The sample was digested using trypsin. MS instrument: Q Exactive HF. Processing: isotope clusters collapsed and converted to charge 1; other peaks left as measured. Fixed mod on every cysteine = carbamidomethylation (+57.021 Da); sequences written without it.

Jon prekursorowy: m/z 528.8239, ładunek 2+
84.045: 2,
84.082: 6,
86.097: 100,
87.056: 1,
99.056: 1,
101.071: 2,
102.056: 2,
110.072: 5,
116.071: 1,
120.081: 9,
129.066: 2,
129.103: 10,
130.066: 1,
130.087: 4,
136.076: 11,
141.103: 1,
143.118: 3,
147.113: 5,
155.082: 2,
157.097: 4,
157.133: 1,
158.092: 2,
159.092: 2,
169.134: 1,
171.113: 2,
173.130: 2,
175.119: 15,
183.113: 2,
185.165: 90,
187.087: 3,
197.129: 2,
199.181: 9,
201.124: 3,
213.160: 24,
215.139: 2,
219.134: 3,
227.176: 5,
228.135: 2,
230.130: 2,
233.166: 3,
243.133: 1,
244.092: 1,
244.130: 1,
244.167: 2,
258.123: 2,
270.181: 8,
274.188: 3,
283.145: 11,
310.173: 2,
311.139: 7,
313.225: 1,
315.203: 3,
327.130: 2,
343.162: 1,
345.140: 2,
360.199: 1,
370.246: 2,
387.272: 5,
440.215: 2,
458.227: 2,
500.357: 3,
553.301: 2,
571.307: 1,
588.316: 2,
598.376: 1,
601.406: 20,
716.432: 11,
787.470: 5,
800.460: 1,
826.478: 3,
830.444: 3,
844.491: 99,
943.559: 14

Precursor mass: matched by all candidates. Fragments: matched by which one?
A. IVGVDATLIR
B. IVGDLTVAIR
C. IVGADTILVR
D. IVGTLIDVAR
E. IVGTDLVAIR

C

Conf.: almost certain
Fragment ions: 86.097 is immonium L/I; 101.071 is GA-CO internal; 129.066 is GA internal; 129.103 is VG-CO internal; 157.097 is VG internal; 158.092 is y1-NH3; 175.119 is y1; 185.165 is a2; 197.129 is TI-H2O internal; 199.181 is IL-CO internal; 213.160 is b2; 215.139 is TI internal; 227.176 is IL internal; 228.135 is VGA internal; 244.092 is GAD internal; 270.181 is b3; 274.188 is y2; 343.162 is VGAD internal; 345.140 is GADT internal; 370.246 is y3-NH3; 387.272 is y3; 500.357 is y4; 601.406 is y5; 716.432 is y6; 787.470 is y7; 826.478 is y8-H2O; 844.491 is y8; 943.559 is y9